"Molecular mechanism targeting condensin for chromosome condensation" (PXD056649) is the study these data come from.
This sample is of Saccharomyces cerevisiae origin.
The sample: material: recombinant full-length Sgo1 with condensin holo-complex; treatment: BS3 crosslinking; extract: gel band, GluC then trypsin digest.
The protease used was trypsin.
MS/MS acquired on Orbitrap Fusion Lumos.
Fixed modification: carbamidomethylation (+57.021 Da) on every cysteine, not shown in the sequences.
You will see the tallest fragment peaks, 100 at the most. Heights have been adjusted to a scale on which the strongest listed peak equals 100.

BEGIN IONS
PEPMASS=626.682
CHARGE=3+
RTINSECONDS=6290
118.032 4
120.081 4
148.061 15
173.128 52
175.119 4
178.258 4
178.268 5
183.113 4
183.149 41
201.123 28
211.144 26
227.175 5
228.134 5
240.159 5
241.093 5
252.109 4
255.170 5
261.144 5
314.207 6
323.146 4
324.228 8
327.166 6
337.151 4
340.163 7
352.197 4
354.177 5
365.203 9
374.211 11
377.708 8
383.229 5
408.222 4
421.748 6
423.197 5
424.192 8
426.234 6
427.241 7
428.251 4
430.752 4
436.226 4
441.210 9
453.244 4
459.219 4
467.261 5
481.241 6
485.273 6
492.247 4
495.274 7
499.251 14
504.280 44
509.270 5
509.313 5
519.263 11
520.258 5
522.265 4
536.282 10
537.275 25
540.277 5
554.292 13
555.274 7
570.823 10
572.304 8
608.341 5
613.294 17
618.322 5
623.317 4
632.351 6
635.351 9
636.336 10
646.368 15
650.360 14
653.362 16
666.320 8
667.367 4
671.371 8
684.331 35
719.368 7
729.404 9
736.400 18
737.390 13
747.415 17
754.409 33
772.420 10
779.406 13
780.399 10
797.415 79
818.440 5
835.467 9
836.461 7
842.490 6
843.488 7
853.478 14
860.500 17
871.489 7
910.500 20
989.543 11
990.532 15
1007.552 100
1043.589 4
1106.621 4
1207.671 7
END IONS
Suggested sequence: SILNGSVTVPIIANHTLE (confident)
Intensity explained: 65%; Bond coverage: 15 of 17; Termini: one end was not made by the enzyme; Residues the ladder does not order: S1-I2, H15-T16
Identified fragments:
ion	m/z
y9+	1007.552
y7+	797.415
a2+	173.128
y9++	504.280
int. PI-CO	183.149
y6+	684.331
b8-H2O+	754.409
b2+	201.123
int. PI	211.144
y8+	910.500
y5+	613.294
b7-H2O+	653.362
int. PIIANH	646.368
y9-NH3+	990.532
y1+	148.061
b9-H2O+	853.478
y4+	499.251
b6-H2O+	554.292
y7-H2O+	779.406
y9-H2O+	989.543
b8+	772.420
b7+	671.371
int. ANHT	424.192
y6-H2O+	666.320
b6+	572.304
int. PII	324.228
y11+	1207.671
b6-NH3+	555.274
y9-H2O++	495.274
a9+	843.488
b9+	871.489
b3+	314.207
y4-H2O+	481.241
b5+	485.273
b5-H2O+	467.261
int. IL	227.175
y2+	261.144
int. LN	228.134
int. HTL	352.197
y10+	1106.621
int. NH	252.109
b2-H2O+	183.113
b4+	428.251
int. ANH	323.146